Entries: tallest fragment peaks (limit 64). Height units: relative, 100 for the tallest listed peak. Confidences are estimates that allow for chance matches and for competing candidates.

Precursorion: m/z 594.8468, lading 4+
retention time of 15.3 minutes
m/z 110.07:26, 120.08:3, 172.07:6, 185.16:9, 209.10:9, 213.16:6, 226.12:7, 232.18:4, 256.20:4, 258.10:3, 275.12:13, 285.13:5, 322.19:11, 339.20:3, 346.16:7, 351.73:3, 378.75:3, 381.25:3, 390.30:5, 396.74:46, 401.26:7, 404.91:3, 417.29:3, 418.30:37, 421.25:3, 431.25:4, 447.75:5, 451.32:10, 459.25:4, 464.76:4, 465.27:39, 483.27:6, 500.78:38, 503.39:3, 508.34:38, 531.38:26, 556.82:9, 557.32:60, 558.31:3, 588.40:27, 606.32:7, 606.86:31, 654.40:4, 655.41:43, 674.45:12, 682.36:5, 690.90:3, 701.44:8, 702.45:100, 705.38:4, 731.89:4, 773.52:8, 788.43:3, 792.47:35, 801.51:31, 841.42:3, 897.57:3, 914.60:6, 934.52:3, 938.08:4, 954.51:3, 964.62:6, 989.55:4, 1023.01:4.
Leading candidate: (tmtpro)-LLGNVLVC(triox)VLAHHFGK(tmtpro) (highly likely)
Modified residues: a TMTpro tag on the N-terminus, trioxidation on C8 and a TMTpro tag on K16
Elemental formula: C96[13C]14H180N24[15N]4O27S
Calculated mass: 2375.3645 Da
Precursor error: -2.7 ppm
Bond coverage: 15 of 15
Protein: Hemoglobin subunit beta (HBB, P68871)
Protein positions: 106-121
Organism: Homo sapiens
Measured neutral mass: 2375.358 Da
Fragment assignments: imm H at 110.07; imm F at 120.08; internal GN at 172.07; internal VL-CO at 185.16; internal AH at 209.10; internal VL at 213.16; internal HH at 275.12; internal HF at 285.13; internal LAH at 322.19; internal AHH at 346.16; a1 at 390.30; y4++ at 396.74; y8+++ at 404.91; b1 at 418.30; internal VLAH at 421.25; y1 at 451.32; internal LAHH at 459.25; y5++ at 465.27; y6++ at 500.78; a2 at 503.39; y2 at 508.34; b2 at 531.38; y7++ at 557.32; b3 at 588.40; y8++ at 606.86; y3 at 655.41; a4 at 674.45; y9++ at 682.36; b4 at 702.45; y10++ at 731.89; a5 at 773.52; y11++ at 788.43; y4 at 792.47; b5 at 801.51; b6-NH3 at 897.57; b6 at 914.60

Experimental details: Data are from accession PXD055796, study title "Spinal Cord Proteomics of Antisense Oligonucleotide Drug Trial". The sample material stems from Homo sapiens. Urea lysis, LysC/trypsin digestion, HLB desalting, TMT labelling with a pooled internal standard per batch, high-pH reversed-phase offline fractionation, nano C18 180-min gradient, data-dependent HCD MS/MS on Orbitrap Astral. Recorded for this sample: run type: fraction series; material: spinal cord tissue; extract: high-pH reversed-phase peptide fraction; fraction: 60. The peptides result from digestion with trypsin. MS instrument: Orbitrap Astral | fragmentation: HCD.